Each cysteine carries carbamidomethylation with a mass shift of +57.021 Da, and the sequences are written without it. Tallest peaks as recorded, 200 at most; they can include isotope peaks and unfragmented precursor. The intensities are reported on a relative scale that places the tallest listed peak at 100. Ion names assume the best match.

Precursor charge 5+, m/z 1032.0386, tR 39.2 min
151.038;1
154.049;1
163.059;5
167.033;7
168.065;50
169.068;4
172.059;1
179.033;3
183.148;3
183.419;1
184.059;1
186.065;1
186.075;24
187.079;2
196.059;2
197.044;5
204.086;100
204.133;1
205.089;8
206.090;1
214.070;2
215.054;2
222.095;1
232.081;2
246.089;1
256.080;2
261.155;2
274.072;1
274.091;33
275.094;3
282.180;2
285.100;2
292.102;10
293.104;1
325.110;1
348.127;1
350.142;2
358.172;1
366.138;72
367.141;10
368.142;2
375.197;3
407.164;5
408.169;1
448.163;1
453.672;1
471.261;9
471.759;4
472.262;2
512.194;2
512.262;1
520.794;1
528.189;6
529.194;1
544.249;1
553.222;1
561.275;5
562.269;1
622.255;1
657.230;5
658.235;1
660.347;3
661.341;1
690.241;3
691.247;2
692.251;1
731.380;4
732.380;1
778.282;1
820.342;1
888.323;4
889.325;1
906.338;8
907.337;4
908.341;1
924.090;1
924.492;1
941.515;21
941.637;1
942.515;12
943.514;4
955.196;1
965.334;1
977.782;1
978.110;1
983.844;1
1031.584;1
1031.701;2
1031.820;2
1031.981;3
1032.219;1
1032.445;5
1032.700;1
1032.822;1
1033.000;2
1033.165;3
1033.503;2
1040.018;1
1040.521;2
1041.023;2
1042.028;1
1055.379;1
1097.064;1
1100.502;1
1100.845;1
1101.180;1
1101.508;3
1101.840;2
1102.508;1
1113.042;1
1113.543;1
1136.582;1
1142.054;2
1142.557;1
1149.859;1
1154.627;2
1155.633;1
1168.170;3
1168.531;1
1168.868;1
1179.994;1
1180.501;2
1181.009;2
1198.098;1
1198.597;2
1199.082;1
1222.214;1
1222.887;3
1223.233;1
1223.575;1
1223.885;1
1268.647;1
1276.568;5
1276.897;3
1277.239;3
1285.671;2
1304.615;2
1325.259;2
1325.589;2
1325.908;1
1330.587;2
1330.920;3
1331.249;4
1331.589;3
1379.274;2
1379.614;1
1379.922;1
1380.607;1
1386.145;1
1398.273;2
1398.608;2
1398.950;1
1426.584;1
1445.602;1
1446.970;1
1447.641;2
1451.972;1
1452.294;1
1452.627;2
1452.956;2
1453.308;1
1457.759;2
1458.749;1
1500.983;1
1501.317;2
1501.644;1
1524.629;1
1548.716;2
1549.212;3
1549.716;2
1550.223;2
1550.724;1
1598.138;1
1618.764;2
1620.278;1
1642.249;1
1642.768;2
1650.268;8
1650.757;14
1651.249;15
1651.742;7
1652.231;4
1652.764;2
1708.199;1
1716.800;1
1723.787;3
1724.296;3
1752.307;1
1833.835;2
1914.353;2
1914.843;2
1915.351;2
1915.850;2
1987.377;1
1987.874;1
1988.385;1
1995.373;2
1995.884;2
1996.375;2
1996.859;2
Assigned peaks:
| m/z | ion |
|---|---|
| 261.155 | y3 |
| 375.197 | y4 |
| 561.275 | y5 |
| 660.347 | y6 |
| 731.380 | y7 |
| 941.515 | y9 |
| 471.261 | y9^2 |
| 1154.627 | y11 |
| 1285.671 | y12 |
| 1457.759 | y14 |
| 285.100 | b2 |
| 778.282 | b6 |
| 906.338 | b7 |
| 453.672 | b7^2 |
| 924.492 | y9-NH3 |
| 1268.647 | y12-NH3 |
| 888.323 | b7-H2O |
| 168.065 | HexNAc-2H2O |
| 186.075 | HexNAc-H2O |
| 204.086 | HexNAc |
| 274.091 | NeuAc-H2O |
| 292.102 | NeuAc |
| 366.138 | HexHexNAc |
| 512.194 | HexHexNAcFuc |
| 528.189 | Hex2HexNAc |
| 657.230 | HexHexNAcNeuAc |
| 1100.502 | Y1^3 |
| 1222.214 | Y3^3 |
| 1548.716 | Y0^2 |
| 246.089 | internal MN |
| 282.180 | internal PIA |
| 358.172 | internal PPY |
| 169.068 | HexNAc-2H2O M+1 |
| 187.079 | HexNAc-H2O M+1 |
| 205.089 | HexNAc M+1 |
| 275.094 | NeuAc-H2O M+1 |
| 293.104 | NeuAc M+1 |
| 367.141 | HexHexNAc M+1 |
| 368.142 | HexHexNAc M+2 |
| 471.759 | y9^2 M+1 |
| 472.262 | y9^2 M+2 |
| 529.194 | Hex2HexNAc M+1 |
| 658.235 | HexHexNAcNeuAc M+1 |
| 732.380 | y7 M+1 |
| 889.325 | b7-H2O M+1 |
| 907.337 | b7 M+1 |
| 908.341 | b7 M+2 |
| 942.515 | y9 M+1 |
| 943.514 | y9 M+2 |
| 1100.845 | Y1^3 M+1 |
| 1101.180 | Y1^3 M+2 |
| 1101.508 | Y1^3 M+3 |
| 1155.633 | y11 M+1 |
| 1549.212 | Y0^2 M+1 |
| 1549.716 | Y0^2 M+2 |
| 1550.223 | Y0^2 M+3 |
Assignment: M[+15.9949]HYDQSQPPYYN[+2059.7349]VTAMNVPIAVWNGGK
Confidence: 90%
Calculated monoisotopic mass: 5155.1619 Da | Matched intensity: 61% | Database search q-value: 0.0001

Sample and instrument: Digestion enzyme: trypsin. Peptides were fragmented with HCD.